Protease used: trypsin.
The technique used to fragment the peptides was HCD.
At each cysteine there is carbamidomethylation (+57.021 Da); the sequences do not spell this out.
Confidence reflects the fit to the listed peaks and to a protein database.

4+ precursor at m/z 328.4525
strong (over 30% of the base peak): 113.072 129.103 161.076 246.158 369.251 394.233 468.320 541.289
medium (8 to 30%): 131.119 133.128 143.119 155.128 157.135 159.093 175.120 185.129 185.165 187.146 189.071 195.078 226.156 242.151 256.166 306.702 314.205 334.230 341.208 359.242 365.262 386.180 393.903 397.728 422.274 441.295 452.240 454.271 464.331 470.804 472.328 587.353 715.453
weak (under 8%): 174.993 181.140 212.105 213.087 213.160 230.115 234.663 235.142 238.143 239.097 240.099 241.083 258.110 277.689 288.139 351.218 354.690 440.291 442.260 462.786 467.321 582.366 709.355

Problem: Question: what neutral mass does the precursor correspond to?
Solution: Neutral mass: 1309.781 Da; formula: (m/z − 1.00728) × 4.

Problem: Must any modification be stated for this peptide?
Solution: The answer is no.

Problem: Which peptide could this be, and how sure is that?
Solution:
1. LQEPKKDLIAR: 99%

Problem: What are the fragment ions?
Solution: 175.12 -> y1, 246.16 -> y2, 359.24 -> y3, 472.33 -> y4, 587.35 -> y5, 715.45 -> y6, 422.27 -> y7(2+), 470.80 -> y8(2+), 314.21 -> y8(3+), 242.15 -> b2, 582.37 -> internal PKKDL

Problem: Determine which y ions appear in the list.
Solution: y1, y2, y3, y4, y5, y6, y7 and y8.